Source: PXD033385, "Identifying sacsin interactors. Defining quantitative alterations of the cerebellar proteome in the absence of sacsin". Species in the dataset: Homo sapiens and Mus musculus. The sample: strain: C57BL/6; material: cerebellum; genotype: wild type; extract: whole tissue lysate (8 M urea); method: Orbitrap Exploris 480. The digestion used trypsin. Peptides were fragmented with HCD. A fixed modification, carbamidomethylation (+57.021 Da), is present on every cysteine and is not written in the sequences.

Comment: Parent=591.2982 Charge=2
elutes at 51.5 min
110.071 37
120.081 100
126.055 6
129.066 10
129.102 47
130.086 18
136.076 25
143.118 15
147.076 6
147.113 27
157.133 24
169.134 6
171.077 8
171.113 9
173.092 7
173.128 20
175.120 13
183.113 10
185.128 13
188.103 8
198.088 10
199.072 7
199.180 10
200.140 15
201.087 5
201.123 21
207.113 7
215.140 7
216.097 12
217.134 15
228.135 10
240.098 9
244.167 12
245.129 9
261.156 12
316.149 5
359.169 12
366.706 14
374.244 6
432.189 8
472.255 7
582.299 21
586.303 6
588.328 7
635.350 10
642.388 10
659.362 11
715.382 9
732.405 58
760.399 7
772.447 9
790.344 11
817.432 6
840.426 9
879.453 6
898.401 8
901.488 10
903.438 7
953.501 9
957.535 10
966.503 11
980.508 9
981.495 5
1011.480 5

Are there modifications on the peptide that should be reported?
No.

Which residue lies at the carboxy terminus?
Residue: lysine (K).

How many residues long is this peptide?
Peptide length = 10 residues.

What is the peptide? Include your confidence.
QSSFPFNLNK
Estimated confidence: 99%
Could also be: none close

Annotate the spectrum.
147.113 is y1, 261.156 is y2, 374.244 is y3, 635.350 is y5, 732.405 is y6, 366.706 is y6 2+, 966.503 is y8, 216.097 is b2, 129.102 is y1-H2O, 130.086 is y1-NH3, 715.382 is y6-NH3, 198.088 is b2-H2O, 199.072 is b2-NH3, 432.189 is b4-H2O, 903.438 is b8-H2O, 188.103 is a2, 582.299 is p-H2O 2+, 359.169 is internal PFN, 472.255 is internal PFNL, 120.081 is immonium F